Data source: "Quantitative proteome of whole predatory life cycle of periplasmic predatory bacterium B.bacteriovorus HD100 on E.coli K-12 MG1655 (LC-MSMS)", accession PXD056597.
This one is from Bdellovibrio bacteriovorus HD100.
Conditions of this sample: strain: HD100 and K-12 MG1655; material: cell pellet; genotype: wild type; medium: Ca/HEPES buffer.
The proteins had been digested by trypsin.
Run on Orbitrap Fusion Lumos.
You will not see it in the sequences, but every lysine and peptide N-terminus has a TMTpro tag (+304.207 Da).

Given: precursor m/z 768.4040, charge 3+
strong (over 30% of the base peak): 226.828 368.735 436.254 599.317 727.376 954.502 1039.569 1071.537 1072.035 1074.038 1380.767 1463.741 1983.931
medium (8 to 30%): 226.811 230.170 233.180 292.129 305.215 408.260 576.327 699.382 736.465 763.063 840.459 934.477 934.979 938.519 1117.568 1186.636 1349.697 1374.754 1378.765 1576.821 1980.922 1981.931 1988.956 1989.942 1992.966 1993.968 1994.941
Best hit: MYQINYFTSDKER (confidence 99%)
Mods: only the fixed ones; Formula: C91[13C]14H161N21[15N]4O30S; Calculated monoisotopic mass: 2302.1913 Da; Cleavages seen: 9 of 12; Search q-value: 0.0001; Protein: Prepilin-type N-terminal cleavage/methylation domain-containing protein (Bd2725, Q6MJP5); Protein positions: 67-79; Organism: Bdellovibrio bacteriovorus; Neutral mass: 2302.190 Da
Fragment assignments:
m/z 292.129: YQ internal
m/z 305.215: intact tag
m/z 368.735: y3^2
m/z 408.260: a1
m/z 436.254: b1
m/z 599.317: b2
m/z 699.382: a3
m/z 727.376: b3
m/z 736.465: y3
m/z 840.459: b4
m/z 934.477: y12^2
m/z 934.979: y12^2 isotope
m/z 938.519: y5
m/z 954.502: b5
m/z 1039.569: y6
m/z 1117.568: b6
m/z 1186.636: y7
m/z 1349.697: y8
m/z 1463.741: y9
m/z 1576.821: y10